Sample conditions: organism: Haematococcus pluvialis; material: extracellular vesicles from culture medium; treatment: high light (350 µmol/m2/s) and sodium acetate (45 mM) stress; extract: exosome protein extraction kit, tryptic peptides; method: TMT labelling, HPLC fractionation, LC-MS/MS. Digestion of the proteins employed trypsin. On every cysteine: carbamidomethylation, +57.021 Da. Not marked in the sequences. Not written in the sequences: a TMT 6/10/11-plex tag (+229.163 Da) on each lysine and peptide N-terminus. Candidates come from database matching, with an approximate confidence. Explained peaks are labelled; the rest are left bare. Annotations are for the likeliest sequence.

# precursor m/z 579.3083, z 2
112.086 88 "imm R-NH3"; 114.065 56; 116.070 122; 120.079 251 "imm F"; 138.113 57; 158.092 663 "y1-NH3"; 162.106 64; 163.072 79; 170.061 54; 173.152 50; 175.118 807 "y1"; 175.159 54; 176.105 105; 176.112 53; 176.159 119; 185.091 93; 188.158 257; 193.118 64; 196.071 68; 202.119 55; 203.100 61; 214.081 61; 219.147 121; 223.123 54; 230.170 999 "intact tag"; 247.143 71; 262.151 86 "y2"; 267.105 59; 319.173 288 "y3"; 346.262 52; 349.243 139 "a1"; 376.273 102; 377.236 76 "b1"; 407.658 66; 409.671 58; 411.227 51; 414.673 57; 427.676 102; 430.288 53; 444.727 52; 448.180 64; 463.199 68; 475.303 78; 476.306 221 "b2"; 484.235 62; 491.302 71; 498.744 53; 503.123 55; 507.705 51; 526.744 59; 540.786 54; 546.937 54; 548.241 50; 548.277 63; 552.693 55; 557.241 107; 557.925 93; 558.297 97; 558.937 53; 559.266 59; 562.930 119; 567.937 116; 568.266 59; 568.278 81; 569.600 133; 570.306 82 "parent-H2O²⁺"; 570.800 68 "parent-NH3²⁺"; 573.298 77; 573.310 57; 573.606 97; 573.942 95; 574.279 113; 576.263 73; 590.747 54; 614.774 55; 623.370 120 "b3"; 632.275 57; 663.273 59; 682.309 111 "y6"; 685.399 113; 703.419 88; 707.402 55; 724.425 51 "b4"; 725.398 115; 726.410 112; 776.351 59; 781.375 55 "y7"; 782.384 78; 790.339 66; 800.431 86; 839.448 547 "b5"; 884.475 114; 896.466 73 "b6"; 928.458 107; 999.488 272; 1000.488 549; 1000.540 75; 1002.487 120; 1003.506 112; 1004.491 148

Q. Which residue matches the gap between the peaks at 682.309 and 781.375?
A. The difference is 99.066, which corresponds to valine (V), residue mass 99.068.

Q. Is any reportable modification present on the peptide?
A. No, there is none to report.

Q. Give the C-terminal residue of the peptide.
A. It is arginine (R).

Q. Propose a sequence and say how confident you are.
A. FVFTDGSR [99%]

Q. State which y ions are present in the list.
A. y1, y2, y3, y6 and y7.

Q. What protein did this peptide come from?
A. phosphoglucomutase (alpha-D-glucose-1,6-bisphosphate-dependent) (HaLaN_08667, A0A699ZBQ4, Haematococcus lacustris), residues 463 to 470.

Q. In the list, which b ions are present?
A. b1, b2, b3, b4, b5 and b6.